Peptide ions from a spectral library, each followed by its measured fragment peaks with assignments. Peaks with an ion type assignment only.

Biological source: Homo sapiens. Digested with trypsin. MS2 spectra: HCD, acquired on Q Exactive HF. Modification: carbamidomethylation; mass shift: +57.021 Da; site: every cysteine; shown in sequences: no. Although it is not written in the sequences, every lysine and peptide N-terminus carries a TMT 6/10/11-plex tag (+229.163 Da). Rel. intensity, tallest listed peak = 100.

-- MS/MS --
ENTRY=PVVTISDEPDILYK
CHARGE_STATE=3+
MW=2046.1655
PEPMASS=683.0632
m/z (Th);I %;Ion
230.170;66;whole tag
376.276;72;y1
398.296;15;a2
426.291;42;b2
525.360;48;b3
539.339;100;y2
608.397;29;b4-H2O
626.408;67;b4
652.424;50;y3
739.492;24;b5
941.550;42;b7
1070.594;22;b8
Conf.: near certain, 99%

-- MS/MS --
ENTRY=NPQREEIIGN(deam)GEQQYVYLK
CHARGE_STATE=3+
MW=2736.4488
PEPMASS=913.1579
m/z (Th);I %;Ion
136.076;26;imm. Y
230.170;76;whole tag
316.218;17;a1
344.213;50;b1
376.275;76;y1
489.359;55;y2
492.259;42;b6^2+
548.800;12;b7^2+
569.324;8;b3
605.343;9;b8^2+
633.853;10;b9^2+
652.423;79;y3
691.367;100;b10^2+
751.491;37;y4
784.399;13;b12^2+
837.441;7;b5-NH3
848.428;16;b13^2+
966.484;20;b6-NH3
983.511;17;b6
1079.568;14;b7-NH3
1096.595;11;b7
1181.684;8;a8
1209.680;7;b8
1266.698;6;b9
1356.736;13;y9
1381.727;14;b10
Conf.: near certain, 99%

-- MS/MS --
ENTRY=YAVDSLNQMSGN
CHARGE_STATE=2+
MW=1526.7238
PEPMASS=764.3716
m/z (Th);I %;Ion
115.050;6;y1-H2O
133.061;46;y1
136.076;16;imm. Y
145.061;8;SG internal
173.056;20;y2-NH3
173.129;9;SL-CO internal
190.082;15;y2
201.123;5;SL internal
219.080;6;MS internal
228.134;8;LN internal
230.170;51;whole tag
243.109;14;NQ internal
277.114;8;y3
393.235;15;b1
436.279;5;a2
464.272;41;b2
563.341;36;b3
678.369;100;b4
747.390;39;b5-H2O
850.490;13;a6
860.474;11;b6-H2O
878.484;24;b6
992.528;19;b7
1120.584;6;b8
Conf.: near certain, 99%

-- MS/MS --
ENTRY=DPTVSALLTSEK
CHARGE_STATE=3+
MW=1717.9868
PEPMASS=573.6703
m/z (Th);I %;Ion
230.170;68;whole tag
345.197;50;b1
376.276;85;y1
442.250;7;b2
487.308;8;y2-H2O
505.318;43;y2
515.302;7;a3
525.287;24;b3-H2O
543.297;64;b3
592.350;62;y3
614.371;14;a4
642.366;36;b4
675.386;7;y4-H2O
693.398;64;y4
701.403;7;a5
711.387;75;b5-H2O
729.398;61;b5
772.440;20;a6
782.424;30;b6-H2O
788.472;9;y5-H2O
800.434;100;b6
806.481;15;y5
885.523;8;a7
913.519;32;b7
Conf.: near certain, 99%

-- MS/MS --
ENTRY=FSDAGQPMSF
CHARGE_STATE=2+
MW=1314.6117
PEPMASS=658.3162
m/z (Th);I %;Ion
120.081;29;imm. F
166.086;32;y1
186.087;10;GQ internal
191.085;6;MS-CO internal
201.106;64;PM-CO internal
219.080;18;MS internal
229.101;38;PM internal
230.170;25;whole tag
235.108;7;y2-H2O
253.118;28;y2
298.122;7;PMS-H2O internal
316.133;22;PMS internal
349.250;5;a1
366.148;6;y3-H2O
377.245;10;b1
464.275;7;b2
481.212;5;y4
579.302;100;b3
622.343;5;a4
650.339;47;b4
707.360;66;b5
807.423;53;a6
835.418;89;b6
Conf.: near certain, 99%